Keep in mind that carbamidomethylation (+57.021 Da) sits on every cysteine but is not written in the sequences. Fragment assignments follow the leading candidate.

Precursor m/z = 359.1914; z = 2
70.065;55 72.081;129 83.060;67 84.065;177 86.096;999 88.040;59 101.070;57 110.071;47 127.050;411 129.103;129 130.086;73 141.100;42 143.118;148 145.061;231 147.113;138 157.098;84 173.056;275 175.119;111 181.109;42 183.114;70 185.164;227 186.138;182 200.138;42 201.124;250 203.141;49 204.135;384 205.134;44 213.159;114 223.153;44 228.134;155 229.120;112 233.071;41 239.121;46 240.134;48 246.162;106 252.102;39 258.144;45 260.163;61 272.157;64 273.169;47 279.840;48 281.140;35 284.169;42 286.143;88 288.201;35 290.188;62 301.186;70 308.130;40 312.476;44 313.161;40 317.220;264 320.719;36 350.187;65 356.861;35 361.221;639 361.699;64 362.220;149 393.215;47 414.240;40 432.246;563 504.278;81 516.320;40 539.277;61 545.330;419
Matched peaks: 86.10 imm(L/I), 88.04 imm(D), 129.10 y1-H2O, 130.09 y1-NH3, 145.06 a2, 147.11 y1, 173.06 b2, 201.12 internal DL-CO, 204.14 y2, 229.12 internal DL, 258.14 a3, 273.17 y5++, 286.14 b3, 317.22 y3, 350.19 parent-H2O++, 414.24 y4-H2O, 432.25 y4, 545.33 y5
Possible peptides:
1. GDLDLGK 99%
Elemental formula: C30H52N8O12
Calculated mass: 716.3705 Da
Precursor mass error: -3.1 ppm
Backbone bonds with an ion: 5 of 6
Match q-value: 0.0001
Protein match: Chaperone protein HtpG (htpG, A0A7L9GEP6)
Observed mass: 716.368 Da

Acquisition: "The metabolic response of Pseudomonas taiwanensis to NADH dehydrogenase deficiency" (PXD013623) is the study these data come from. Biological source: Pseudomonas taiwanensis. Cells sampled at OD600 0.5, 2.5 and after glucose depletion; proteins extracted from biomass and prepared for shotgun proteomics by a published protocol; LC-MS on an Agilent 6550 iFunnel Q-TOF. Sample details: strain: VLB120; material: cells. The protease used was trypsin. Instrument: 6550 iFunnel Q-TOF LC/MS.